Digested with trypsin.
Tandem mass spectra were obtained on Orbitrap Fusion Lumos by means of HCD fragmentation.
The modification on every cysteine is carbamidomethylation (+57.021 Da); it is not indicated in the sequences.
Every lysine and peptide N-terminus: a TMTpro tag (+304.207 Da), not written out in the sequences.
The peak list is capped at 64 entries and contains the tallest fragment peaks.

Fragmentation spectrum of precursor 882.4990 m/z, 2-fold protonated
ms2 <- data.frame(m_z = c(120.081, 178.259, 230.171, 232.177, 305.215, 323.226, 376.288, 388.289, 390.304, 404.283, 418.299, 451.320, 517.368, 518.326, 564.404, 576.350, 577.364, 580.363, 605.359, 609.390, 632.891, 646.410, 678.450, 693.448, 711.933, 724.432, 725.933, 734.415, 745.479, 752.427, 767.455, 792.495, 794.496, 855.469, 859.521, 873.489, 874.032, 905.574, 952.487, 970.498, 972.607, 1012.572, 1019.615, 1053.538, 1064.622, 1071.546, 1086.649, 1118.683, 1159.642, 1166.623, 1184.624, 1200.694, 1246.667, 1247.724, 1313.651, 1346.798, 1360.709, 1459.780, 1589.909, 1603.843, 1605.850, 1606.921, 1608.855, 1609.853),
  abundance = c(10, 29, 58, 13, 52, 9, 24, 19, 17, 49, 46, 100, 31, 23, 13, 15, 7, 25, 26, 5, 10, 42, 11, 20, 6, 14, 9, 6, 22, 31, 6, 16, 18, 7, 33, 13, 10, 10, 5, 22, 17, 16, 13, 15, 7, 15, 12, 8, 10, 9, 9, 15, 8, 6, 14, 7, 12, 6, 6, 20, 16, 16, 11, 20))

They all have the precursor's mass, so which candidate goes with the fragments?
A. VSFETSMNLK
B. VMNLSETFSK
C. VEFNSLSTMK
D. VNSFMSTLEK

Answer: D
Matched b and y ions by option: 6 for A, 4 for B, 4 for C and 15 for D.

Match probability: 0.99
Marked peaks:
120.081	immonium F
305.215	tag ion
376.288	a1
404.283	b1
451.320	y1
518.326	b2
577.364	a3
580.363	y2
605.359	b3
693.448	y3
724.432	a4
734.415	b4-H2O
752.427	b4
794.496	y4
873.489	precursor-H2O++
952.487	b6-H2O
970.498	b6
1012.572	y6
1053.538	b7-H2O
1071.546	b7
1159.642	y7
1166.623	b8-H2O
1184.624	b8
1246.667	y8
1360.709	y9
Looks chimeric with: LVEVNLNNIK (2+), giving b2 517.368, y2 564.404, b3 646.410, y3 678.450, b4 745.479, y4 792.495, b5 859.521, y5 905.574, b6 972.607, y6 1019.615, b7 1086.649, y7 1118.683, b8 1200.694, y8 1247.724, y9 1346.798